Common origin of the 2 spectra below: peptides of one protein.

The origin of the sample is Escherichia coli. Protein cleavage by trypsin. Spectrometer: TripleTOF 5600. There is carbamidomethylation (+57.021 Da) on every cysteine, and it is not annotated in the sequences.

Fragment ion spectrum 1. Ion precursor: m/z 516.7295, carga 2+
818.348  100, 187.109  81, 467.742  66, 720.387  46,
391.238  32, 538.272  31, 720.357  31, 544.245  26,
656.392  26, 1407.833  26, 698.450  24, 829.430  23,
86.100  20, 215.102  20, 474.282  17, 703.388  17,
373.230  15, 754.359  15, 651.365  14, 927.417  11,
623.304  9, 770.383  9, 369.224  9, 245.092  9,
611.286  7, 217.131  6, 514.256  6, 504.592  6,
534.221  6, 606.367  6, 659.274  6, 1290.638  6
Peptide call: DVS(+79.97)IM(+15.99)PFK, probability 99%
Annotation: 391.238 -> y3+, 538.272 -> y4+, 651.365 -> y5+, 818.348 -> y6+, 215.102 -> b2+, 720.387 -> y6-H3PO4+, 754.359 -> y6-CH4SO+, 544.245 -> b5-H3PO4+, 187.109 -> a2+, 467.742 -> parent-H3PO4++

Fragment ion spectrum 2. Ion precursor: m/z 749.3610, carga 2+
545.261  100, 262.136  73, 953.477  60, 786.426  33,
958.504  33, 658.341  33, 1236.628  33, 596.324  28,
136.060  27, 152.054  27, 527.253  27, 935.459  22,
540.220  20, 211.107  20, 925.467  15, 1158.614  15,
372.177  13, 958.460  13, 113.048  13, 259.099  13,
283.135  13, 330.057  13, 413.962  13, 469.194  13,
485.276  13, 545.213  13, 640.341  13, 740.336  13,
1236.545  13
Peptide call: (-17.03)-QVEEAGDKLPADDK, probability 99%
Annotation: 262.136 -> y2+, 545.261 -> y5+, 658.341 -> y6+, 786.426 -> y7+, 211.107 -> b2+, 469.194 -> b4+, 540.220 -> b5+, 527.253 -> y5-H2O+, 640.341 -> y6-H2O+, 935.459 -> b9-H2O+

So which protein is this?
Chaperone protein DnaK (dnaK, P0A6Z0).

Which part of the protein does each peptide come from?
DVSIMPFK (85-92), QVEEAGDKLPADDK (549-562).

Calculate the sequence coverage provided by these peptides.
22 of the 638 residues, or 3%.